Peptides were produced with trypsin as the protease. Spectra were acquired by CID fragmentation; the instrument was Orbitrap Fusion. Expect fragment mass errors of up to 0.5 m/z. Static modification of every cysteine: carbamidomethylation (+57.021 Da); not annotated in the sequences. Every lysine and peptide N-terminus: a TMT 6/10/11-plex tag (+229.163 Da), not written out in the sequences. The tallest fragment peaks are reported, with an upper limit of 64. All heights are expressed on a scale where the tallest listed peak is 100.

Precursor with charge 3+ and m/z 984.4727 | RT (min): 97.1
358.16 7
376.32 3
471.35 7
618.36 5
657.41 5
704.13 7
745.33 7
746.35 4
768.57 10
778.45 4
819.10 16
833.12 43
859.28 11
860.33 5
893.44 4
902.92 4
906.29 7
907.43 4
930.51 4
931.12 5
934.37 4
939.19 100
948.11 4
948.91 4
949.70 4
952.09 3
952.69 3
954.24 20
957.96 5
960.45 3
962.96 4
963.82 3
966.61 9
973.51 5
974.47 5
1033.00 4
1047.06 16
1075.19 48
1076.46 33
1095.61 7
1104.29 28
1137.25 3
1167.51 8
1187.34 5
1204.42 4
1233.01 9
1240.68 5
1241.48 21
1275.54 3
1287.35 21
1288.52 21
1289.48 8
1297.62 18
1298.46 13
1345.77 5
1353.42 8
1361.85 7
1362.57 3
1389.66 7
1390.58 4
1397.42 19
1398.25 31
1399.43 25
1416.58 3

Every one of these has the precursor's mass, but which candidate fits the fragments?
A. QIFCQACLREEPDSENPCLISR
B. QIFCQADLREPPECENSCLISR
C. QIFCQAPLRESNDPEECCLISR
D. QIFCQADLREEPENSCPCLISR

Pick A, QIFCQACLREEPDSENPCLISR. Matches among the b and y ions: 23 for A, 15 for B, 13 for C and 17 for D.

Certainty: very strong
Interpreted peaks:
  745.33 y6+
  859.28 y7+
  1075.19 y9+
  1287.35 y11+
  1416.58 y12+
  1167.51 y19++
  1241.48 y20++
  1297.62 y21++
  618.36 b3+
  906.29 b5+
  1137.25 b7+
  768.57 b10++
  833.12 b11++
  939.19 b13++
  1047.06 b15++
  1104.29 b16++
  1233.01 b18++
  746.35 y6+ M+1
  860.33 y7+ M+1
  907.43 b5+ M+1
  1288.52 y11+ M+1